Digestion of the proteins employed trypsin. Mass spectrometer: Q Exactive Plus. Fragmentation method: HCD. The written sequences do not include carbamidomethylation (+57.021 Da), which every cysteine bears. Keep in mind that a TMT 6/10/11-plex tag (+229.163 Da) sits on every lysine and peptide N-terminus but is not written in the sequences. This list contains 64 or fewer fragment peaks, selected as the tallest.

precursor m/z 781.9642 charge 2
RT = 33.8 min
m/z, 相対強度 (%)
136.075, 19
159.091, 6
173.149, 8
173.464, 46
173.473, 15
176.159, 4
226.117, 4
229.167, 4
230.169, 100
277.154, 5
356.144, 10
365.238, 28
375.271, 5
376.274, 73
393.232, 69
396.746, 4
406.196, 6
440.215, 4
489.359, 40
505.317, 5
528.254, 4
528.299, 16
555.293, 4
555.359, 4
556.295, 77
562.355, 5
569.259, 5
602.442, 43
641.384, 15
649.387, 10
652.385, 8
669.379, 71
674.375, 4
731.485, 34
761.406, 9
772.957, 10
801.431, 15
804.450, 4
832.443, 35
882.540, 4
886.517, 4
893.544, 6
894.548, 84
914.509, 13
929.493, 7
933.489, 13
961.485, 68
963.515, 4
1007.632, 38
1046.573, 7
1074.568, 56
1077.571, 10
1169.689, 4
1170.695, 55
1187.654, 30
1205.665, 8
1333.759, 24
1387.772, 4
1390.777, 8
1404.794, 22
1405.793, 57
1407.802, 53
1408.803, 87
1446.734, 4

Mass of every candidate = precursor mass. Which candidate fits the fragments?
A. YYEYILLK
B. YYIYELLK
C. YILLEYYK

B (YYIYELLK). The b and y ion matches total 10 for A, 14 for B and 4 for C.

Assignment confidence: 99%
Peak annotations:
376.27,y1+
489.36,y2+
602.44,y3+
731.49,y4+
894.55,y5+
1007.63,y6+
1170.70,y7+
393.23,b1+
556.30,b2+
669.38,b3+
832.44,b4+
961.49,b5+
1074.57,b6+
1187.65,b7+
365.24,a1+
528.30,a2+
641.38,a3+
804.45,a4+
933.49,a5+
1046.57,a6+
772.96,prec-H2O++
277.15,int YI
406.20,int IYE
440.22,int YIY
569.26,int YIYE
136.08,Y immonium
230.17,intact tag
Probably mixed in: MAEISPALAAYDVVEPVALR (3+), giving y5+ 555.36, b4+ 674.38, b5+ 761.41, y8+ 882.54, b7+ 929.49